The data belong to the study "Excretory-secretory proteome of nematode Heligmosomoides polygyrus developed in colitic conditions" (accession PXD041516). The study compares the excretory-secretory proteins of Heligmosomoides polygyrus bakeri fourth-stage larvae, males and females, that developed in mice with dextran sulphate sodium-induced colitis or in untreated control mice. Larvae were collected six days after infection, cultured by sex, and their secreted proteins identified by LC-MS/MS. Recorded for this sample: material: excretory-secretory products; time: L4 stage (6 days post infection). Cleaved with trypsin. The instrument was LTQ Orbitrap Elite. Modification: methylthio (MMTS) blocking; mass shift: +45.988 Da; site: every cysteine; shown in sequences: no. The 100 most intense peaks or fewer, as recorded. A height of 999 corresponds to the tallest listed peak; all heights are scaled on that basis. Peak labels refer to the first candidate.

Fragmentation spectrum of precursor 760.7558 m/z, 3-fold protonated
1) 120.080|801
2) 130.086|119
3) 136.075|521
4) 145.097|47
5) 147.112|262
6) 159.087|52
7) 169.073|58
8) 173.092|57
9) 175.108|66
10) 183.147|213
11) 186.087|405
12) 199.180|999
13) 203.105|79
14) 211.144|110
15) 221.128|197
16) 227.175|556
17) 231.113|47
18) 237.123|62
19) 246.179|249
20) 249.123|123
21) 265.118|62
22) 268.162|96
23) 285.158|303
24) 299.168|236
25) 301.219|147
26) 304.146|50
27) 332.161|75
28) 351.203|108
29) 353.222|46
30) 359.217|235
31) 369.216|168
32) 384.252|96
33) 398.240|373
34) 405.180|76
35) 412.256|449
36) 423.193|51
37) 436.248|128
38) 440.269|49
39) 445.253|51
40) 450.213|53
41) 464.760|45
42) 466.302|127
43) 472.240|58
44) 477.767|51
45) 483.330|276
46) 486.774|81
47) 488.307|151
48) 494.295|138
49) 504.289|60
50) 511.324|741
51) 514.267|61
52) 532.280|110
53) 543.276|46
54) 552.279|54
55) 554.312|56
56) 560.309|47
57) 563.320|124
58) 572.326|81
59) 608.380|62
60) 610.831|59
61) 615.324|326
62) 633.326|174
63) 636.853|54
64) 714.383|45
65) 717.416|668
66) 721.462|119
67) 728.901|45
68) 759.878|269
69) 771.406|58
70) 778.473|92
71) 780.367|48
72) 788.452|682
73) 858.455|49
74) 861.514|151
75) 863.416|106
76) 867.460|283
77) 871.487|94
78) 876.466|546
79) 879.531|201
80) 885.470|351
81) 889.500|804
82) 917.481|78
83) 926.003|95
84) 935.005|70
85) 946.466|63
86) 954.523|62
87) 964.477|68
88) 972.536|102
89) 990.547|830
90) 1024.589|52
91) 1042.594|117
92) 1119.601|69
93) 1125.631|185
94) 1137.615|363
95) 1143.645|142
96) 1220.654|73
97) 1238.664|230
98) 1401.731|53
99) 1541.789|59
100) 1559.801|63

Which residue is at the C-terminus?
Residue: lysine (K).

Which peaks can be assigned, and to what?
120.080 immonium F | 130.086 y1-NH3 | 136.075 immonium Y | 145.097 internal TA-CO | 147.112 y1 | 173.092 internal TA | 175.108 internal TT-CO | 186.087 internal GQ | 199.180 a2 | 203.105 internal TT | 211.144 internal PI | 221.128 internal TF-CO | 227.175 b2 | 231.113 internal TF-H2O | 237.123 internal TY-CO | 246.179 y2 | 249.123 internal TF | 265.118 internal TY | 285.158 internal GQV | 369.216 internal PIGT | 398.240 internal IGQV | 412.256 b4 | 436.248 y8-H2O++ | 445.253 y8++ | 472.240 internal TQEI | 483.330 a5 | 486.774 y9-H2O++ | 488.307 y4 | 494.295 b5-NH3 | 511.324 b5 | 532.280 internal PIGTY | 560.309 y10-H2O++ | 608.380 b6 | 610.831 y11-H2O++ | 633.326 internal PIGTYT | 717.416 y6 | 721.462 b7 | 788.452 y7 | 861.514 b9-H2O | 871.487 y8-H2O | 876.466 y16-H2O++ | 879.531 b9 | 885.470 y16++ | 889.500 y8 | 926.003 y17-H2O++ | 935.005 y17++ | 972.536 y9-H2O | 990.547 y9 | 1024.589 b10-H2O | 1042.594 b10 | 1119.601 y10-H2O | 1125.631 b11-H2O | 1137.615 y10 | 1143.645 b11 | 1220.654 y11-H2O | 1238.664 y11 | 1401.731 y12 | 1541.789 y14-H2O | 1559.801 y14

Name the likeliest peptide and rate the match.
LIGQVPIGTYTFTTATQEIVK (secure, 99%)

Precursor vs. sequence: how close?
theoretical_mz=760.7544; error=+1.9 ppm.

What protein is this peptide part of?
SCP domain-containing protein (A0A8L8K1G6), residues 339 to 359 (not unique: other genes encoding it, 1).

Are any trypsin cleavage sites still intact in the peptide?
Zero.